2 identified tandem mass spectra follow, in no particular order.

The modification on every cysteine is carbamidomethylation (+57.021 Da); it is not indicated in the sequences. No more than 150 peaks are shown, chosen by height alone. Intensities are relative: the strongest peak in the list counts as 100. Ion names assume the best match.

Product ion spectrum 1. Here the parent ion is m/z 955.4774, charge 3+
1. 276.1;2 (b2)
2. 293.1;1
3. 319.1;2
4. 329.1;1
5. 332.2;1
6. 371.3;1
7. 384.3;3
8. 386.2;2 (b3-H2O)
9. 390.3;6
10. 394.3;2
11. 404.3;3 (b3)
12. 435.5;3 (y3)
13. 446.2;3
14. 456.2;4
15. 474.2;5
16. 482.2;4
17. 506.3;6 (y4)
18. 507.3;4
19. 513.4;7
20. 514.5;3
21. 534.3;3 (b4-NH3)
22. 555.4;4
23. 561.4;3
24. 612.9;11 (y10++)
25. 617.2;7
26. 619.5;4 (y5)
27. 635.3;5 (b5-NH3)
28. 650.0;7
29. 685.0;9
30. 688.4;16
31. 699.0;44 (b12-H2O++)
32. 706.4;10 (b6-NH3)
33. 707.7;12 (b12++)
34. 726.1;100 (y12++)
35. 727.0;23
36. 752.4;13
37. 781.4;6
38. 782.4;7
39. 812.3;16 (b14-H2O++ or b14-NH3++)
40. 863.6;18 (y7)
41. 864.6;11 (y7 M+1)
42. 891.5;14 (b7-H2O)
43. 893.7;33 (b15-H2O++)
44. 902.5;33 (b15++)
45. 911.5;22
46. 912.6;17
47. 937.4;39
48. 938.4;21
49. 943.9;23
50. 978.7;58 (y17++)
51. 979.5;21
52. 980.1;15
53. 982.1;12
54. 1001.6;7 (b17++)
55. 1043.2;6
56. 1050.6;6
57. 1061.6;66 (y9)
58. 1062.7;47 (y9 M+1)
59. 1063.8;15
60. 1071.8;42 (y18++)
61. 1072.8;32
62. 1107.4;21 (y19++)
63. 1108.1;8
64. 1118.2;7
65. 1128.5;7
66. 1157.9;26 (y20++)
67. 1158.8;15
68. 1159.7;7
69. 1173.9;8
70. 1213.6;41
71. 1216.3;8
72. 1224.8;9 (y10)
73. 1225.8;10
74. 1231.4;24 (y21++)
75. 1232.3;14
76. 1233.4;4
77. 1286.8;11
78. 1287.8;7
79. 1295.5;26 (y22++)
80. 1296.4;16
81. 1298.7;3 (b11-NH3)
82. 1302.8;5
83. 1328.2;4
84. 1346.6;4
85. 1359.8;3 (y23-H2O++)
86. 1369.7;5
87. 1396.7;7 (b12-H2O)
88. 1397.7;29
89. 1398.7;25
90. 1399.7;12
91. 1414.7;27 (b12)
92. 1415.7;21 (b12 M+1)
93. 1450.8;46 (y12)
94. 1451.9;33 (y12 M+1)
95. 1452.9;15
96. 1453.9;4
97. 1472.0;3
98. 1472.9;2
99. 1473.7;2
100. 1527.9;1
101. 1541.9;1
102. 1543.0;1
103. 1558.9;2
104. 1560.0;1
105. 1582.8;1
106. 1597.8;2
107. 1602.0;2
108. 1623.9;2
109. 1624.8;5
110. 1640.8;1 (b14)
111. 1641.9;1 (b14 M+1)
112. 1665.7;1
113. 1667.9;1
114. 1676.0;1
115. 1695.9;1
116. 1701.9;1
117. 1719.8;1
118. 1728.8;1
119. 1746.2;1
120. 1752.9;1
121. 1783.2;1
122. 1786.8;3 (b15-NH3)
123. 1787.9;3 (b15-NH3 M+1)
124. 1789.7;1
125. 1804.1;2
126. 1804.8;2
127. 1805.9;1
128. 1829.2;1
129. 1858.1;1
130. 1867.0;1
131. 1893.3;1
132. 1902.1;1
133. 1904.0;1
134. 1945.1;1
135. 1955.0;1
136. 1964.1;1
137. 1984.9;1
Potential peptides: {"QFQFTAWPDHGVPEYPTPFLAFLR": "very high, 99%"}
Theoretical neutral mass: 2863.4122 Da | Explained intensity: 54% | Bond coverage: 13 of 23 | From protein: Receptor-type tyrosine-protein phosphatase S (PTPRS, Q13332)

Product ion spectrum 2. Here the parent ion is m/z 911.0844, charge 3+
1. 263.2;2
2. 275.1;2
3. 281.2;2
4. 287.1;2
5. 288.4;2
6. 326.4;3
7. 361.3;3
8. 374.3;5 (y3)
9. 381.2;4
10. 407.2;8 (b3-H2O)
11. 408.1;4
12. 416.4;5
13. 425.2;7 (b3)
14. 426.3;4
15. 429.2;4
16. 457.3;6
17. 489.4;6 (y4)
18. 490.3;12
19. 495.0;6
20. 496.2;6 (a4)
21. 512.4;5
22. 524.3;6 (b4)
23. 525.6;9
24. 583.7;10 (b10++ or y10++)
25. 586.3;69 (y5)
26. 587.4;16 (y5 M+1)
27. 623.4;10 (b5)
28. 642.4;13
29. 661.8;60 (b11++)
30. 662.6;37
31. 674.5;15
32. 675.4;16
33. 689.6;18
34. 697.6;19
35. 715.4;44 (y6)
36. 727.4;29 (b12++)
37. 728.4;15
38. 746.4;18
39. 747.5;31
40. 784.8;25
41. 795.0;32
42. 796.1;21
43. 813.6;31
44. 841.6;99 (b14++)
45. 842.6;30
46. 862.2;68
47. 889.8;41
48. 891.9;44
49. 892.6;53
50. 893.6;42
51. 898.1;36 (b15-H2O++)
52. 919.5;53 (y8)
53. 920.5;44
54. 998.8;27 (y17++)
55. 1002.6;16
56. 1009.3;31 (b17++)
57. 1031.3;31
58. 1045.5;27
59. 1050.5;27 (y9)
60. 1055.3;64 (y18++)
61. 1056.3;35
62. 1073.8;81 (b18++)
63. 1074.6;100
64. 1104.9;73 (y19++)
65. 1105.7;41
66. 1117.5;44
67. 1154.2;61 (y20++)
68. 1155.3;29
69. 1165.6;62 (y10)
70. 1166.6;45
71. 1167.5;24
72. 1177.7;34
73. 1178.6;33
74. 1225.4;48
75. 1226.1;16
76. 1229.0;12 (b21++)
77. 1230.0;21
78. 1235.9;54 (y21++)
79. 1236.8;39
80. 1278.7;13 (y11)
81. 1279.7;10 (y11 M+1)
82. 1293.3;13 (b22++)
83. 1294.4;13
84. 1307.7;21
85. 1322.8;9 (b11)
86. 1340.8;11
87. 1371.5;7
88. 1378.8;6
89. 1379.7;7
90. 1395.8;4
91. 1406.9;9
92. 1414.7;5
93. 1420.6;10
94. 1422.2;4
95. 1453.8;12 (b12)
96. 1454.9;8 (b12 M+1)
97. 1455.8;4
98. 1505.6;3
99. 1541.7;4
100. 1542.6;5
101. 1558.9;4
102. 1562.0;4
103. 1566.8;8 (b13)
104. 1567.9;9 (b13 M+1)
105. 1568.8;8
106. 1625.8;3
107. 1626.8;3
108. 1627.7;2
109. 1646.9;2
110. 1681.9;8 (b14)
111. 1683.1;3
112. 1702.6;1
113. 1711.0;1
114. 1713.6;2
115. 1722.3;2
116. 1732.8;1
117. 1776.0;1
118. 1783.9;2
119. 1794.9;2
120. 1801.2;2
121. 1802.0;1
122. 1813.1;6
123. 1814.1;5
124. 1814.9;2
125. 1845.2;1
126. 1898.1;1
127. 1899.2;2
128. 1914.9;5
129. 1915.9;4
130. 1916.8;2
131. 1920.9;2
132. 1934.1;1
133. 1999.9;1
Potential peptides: {"CTYVVLDEADRMIDMGFEPDVQK": "very high, 99%"}
Theoretical neutral mass: 2730.2339 Da | Explained intensity: 42% | Bond coverage: 16 of 22

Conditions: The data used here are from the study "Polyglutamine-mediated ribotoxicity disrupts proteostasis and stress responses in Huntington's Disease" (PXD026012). Species in the dataset: Homo sapiens and Mus musculus. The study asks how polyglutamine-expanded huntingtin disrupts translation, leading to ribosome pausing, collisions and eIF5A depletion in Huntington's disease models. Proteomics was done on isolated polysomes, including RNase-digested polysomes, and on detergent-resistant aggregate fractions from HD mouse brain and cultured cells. The proteins underwent trypsin digestion. Expect fragment mass errors of up to 0.5 m/z.